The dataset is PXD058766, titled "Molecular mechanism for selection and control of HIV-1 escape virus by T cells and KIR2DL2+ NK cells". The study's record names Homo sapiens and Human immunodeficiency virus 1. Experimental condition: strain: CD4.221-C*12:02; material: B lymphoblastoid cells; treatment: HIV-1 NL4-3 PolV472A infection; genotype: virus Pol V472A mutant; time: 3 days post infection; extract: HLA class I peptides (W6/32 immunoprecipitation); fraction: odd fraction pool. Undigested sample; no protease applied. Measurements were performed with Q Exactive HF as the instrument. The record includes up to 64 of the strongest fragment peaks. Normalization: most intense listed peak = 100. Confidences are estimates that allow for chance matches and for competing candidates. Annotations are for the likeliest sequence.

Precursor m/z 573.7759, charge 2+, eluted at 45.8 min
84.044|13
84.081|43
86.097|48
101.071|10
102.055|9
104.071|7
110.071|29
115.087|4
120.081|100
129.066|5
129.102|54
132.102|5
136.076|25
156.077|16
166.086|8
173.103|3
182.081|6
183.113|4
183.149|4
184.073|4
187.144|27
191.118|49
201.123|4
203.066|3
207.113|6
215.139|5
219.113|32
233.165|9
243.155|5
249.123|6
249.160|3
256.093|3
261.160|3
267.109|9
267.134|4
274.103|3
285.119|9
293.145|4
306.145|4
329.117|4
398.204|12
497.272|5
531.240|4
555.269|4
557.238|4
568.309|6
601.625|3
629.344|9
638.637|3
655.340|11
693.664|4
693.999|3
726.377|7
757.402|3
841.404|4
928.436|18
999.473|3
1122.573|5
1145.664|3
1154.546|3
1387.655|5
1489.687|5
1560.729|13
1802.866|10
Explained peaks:
y1 +H: 156.077
y2 +E: 285.119
y3 +I: 398.204
y4 +V: 497.272
y5 +A: 568.309
y6 +S: 655.340
y7 +A: 726.377
y8 +D: 841.404
y9 +S: 928.436
y10 +A: 999.473
b2 +FA: 219.113
b3 +S: 306.145
y2-H2O: 267.109
a2: 191.118
internal SD: 203.066
internal ASD-H2O: 256.093
internal ASD: 274.103
imm. E-H2O: 84.044
imm. L/I: 86.097
imm. E: 102.055
imm. H: 110.071
imm. F: 120.081
Shortlist:
1. FASDASAVIEH [very strong, 99%]
Molecular formula: C50H75N13O18; Monoisotopic mass: 1145.5353 Da; Cleavages seen: 10 of 10; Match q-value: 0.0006; Protein match: Glutamine--fructose-6-phosphate aminotransferase [isomerizing] 1 (GFPT1, Q06210); Residues: 277-287